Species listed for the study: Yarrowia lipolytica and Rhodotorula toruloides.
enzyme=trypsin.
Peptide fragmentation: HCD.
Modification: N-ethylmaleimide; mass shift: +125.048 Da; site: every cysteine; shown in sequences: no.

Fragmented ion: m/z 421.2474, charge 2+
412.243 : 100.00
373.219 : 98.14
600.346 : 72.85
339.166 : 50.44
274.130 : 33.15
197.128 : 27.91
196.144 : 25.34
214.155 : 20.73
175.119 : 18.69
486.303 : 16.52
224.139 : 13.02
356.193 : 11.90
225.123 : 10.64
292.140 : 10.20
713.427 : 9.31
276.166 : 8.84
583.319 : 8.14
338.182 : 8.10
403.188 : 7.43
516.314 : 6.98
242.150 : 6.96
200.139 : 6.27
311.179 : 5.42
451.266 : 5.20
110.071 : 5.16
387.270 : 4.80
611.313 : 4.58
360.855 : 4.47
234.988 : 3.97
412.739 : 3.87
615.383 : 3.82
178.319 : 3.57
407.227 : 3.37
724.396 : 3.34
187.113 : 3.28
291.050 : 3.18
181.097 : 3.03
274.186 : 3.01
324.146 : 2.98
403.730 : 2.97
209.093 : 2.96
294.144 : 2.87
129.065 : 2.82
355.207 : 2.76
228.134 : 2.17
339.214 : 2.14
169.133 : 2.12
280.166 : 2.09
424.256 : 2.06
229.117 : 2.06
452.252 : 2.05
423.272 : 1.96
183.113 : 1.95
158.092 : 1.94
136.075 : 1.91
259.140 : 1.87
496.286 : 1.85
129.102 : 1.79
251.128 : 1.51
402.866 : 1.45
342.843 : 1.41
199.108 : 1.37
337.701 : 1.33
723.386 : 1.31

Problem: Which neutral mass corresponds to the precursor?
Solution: The neutral mass is 840.480 Da, from (m/z − 1.00728) × 2.

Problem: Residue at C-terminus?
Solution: Arginine, R.

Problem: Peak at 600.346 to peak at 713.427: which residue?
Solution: A difference of 113.081 is observed; it matches leucine or isoleucine (L/I), residue mass 113.084.

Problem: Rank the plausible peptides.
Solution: QLNLPTR
P(correct): 0.99

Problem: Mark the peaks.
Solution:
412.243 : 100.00 precursor-H2O++
373.219 : 98.14 y3
600.346 : 72.85 y5
339.166 : 50.44 b3-NH3
274.130 : 33.15 ?
197.128 : 27.91 ?
196.144 : 25.34 ?
214.155 : 20.73 a2
175.119 : 18.69 y1
486.303 : 16.52 y4
224.139 : 13.02 b2-H2O
356.193 : 11.90 b3
225.123 : 10.64 b2-NH3
292.140 : 10.20 ?
713.427 : 9.31 y6
276.166 : 8.84 y2
583.319 : 8.14 y5-NH3
338.182 : 8.10 b3-H2O
403.188 : 7.43 ?
516.314 : 6.98 ?
242.150 : 6.96 b2
200.139 : 6.27 internal LN-CO
311.179 : 5.42 ?
451.266 : 5.20 b4-H2O
110.071 : 5.16 ?
387.270 : 4.80 ?
611.313 : 4.58 ?
360.855 : 4.47 ?
234.988 : 3.97 ?
412.739 : 3.87 ?
615.383 : 3.82 ?
178.319 : 3.57 ?
407.227 : 3.37 ?
724.396 : 3.34 ?
187.113 : 3.28 ?
291.050 : 3.18 ?
181.097 : 3.03 internal PT-H2O
274.186 : 3.01 ?
324.146 : 2.98 ?
403.730 : 2.97 ?
209.093 : 2.96 ?
294.144 : 2.87 ?
129.065 : 2.82 ?
355.207 : 2.76 y3-H2O
228.134 : 2.17 internal LN
339.214 : 2.14 ?
169.133 : 2.12 ?
280.166 : 2.09 ?
424.256 : 2.06 ?
229.117 : 2.06 ?
452.252 : 2.05 b4-NH3
423.272 : 1.96 ?
183.113 : 1.95 ?
158.092 : 1.94 y1-NH3
136.075 : 1.91 ?
259.140 : 1.87 y2-NH3
496.286 : 1.85 ?
129.102 : 1.79 ?
251.128 : 1.51 ?
402.866 : 1.45 ?
342.843 : 1.41 ?
199.108 : 1.37 internal PT
337.701 : 1.33 ?
723.386 : 1.31 ?

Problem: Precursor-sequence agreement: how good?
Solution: The error is -1.8 ppm, given a calculated m/z of 421.2482.